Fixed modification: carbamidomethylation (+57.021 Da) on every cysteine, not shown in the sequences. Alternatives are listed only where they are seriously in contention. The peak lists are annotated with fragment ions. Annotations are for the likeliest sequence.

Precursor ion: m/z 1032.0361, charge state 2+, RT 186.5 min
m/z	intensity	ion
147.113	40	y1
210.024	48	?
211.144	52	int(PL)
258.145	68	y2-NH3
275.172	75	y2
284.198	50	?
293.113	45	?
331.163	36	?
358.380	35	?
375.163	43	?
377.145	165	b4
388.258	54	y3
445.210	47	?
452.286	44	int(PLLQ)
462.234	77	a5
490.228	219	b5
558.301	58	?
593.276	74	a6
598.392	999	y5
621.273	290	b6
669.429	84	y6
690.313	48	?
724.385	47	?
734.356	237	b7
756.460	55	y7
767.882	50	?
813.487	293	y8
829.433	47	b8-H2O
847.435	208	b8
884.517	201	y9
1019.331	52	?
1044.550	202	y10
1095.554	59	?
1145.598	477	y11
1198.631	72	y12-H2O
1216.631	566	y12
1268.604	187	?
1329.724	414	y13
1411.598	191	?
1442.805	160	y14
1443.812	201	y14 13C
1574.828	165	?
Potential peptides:
1. DFGGLMLLATCAGSAPLLQK	high
PTMs: only the fixed ones
Elemental formula: C91H151N23O27S2
Theoretical neutral mass: 2062.0591 Da
Precursor mass error: -0.7 ppm
Intensity explained: 82%
Bonds covered: 15 of 19
Protein: Probable coatomer subunit beta' (copb-2, Q20168)
Protein positions: 694-713
Precursor neutral mass: 2062.058 Da

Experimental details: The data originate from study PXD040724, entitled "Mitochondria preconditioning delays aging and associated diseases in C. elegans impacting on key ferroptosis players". organism=Caenorhabditis elegans. Proteins were digested with trypsin. Instrument: Q Exactive.